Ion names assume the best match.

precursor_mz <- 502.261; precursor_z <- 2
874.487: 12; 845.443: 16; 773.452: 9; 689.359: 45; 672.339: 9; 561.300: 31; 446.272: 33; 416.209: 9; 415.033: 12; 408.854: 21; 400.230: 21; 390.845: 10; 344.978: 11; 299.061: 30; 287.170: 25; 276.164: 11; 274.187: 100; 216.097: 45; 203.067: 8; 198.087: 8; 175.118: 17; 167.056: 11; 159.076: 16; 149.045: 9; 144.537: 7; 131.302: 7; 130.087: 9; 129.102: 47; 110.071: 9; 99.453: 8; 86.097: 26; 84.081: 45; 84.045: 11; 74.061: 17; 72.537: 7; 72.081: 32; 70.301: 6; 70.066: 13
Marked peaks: 72.08 (immonium V), 74.06 (a1), 84.05 (immonium Q-NH3), 86.10 (immonium L/I), 159.08 (b2), 175.12 (y1), 198.09 (b3-H2O), 216.10 (b3), 276.16 (y2), 446.27 (y4), 561.30 (y5), 672.34 (y6-NH3), 689.36 (y6), 845.44 (y8)
Match: TGGVQDGITR
Conf.: 99%
PTMs: none
Matched intensity: 42%
Cleavages seen: 7 of 9
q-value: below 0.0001
Protein match: Dihydroxy-acid dehydratase (ilvD, A0ABM5LXL3)
Protein's organism: Bacillus atrophaeus
Residues the ladder does not order: T1-G2, G7-I8

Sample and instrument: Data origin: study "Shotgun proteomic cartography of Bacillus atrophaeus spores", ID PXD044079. The sample was sourced from Bacillus atrophaeus ATCC 9372. Sample conditions: strain: ATCC 9372; material: spores; extract: SDS-PAGE single band, trypsin digest. The digestion used trypsin. The spectra were recorded on Q Exactive HF.